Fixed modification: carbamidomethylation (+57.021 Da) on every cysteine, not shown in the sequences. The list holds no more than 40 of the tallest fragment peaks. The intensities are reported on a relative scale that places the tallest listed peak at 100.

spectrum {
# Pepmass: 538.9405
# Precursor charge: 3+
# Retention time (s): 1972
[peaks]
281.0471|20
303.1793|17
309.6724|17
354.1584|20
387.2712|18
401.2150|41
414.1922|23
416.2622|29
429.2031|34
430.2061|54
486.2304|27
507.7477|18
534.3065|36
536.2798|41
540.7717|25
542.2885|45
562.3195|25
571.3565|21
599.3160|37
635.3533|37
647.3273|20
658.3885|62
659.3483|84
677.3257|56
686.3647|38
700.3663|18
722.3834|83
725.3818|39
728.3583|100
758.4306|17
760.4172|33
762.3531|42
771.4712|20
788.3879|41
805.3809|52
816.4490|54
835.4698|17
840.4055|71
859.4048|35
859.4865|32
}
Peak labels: 303.1793 -> y3 | 416.2622 -> y4 | 659.3483 -> y6 | 788.3879 -> y7 | 486.2304 -> b4 | 599.3160 -> b5 | 728.3583 -> b6 | 700.3663 -> a6
Putative peptide: REEAIEVENELGAR
Estimated probability: 0.99
Competing matches: none
PTMs: none
Elemental formula: C66H111N21O26
Calculated mass: 1613.8009 Da
Mass error: -0.8 ppm
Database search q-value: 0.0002
Observed mass: 1613.800 Da

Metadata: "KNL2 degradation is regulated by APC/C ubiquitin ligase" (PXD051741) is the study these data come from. The sample was taken from Arabidopsis thaliana. Recorded for this sample: extract: IgG bead affinity purification, in-gel tryptic digest. Proteins were proteolysed with trypsin. What were the spectra measured on? maXis.